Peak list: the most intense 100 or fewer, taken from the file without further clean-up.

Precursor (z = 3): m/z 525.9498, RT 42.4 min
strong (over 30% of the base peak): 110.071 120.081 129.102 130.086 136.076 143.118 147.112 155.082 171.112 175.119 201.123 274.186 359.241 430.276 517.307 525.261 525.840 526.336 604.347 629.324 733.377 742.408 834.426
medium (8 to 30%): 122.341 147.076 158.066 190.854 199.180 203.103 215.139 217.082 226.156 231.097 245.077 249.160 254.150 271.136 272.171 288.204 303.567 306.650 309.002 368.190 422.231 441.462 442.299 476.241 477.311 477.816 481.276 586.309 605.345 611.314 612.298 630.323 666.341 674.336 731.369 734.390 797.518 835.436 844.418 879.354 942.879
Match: KADLNSITESSAALR, near certain, 99%
Mods: none | Precursor error: +0.7 ppm | Matched intensity: 34%
Annotation: y8 at 834.426; y6 at 604.347; b6 at 629.324; y1 at 175.119; y5 at 517.307; y3 at 359.241; y7 at 733.377; b7 at 742.408; y4 at 430.276; y8 isotope at 835.436; b6-17 at 612.298; b6 isotope at 630.323; y6 isotope at 605.345; b8(2+) at 422.231; b6-18 at 611.314; b6-17(2+) at 306.650; y2 at 288.204

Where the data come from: The sample analysed here came from Bos taurus. The sample: strain: German Holstein; material: kidney cortex and medulla; medium: total mixed ration, 15% crude protein. Cleavage enzyme: trypsin. The experiment used Q Exactive HF as its mass spectrometer.